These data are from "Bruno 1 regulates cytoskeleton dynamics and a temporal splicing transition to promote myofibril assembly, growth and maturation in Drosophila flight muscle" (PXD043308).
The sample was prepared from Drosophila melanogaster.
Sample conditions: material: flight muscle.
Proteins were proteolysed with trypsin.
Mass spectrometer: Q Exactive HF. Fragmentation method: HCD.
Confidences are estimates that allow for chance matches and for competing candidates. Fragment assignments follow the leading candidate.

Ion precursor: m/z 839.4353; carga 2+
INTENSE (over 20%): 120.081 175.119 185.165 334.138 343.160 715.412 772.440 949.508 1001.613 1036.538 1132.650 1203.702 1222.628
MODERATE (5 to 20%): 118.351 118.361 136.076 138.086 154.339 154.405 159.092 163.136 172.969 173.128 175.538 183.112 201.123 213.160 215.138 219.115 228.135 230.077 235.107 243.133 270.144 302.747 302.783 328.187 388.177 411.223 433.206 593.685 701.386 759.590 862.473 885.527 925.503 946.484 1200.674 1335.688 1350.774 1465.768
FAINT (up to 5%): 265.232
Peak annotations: 120.081 is imm. F, 159.092 is imm. W, 175.119 is y1+, 215.138 is LE-CO internal, 228.135 is b2+, 230.077 is ND internal, 235.107 is SF internal, 243.133 is LE internal, 343.160 is b3+, 715.412 is y6+, 862.473 is y7+, 949.508 is y8+, 1036.538 is y9+, 1222.628 is y10+, 1335.688 is y11+
Interpretation: LNDLWSSFLENALR, 99%
Monoisotopic mass: 1676.8522 Da
Share of listed intensity explained: 46%
Cleavages seen: 8 of 13
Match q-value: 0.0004
Measured neutral mass: 1676.856 Da
Order taken from the database: L1-N2, L9-L13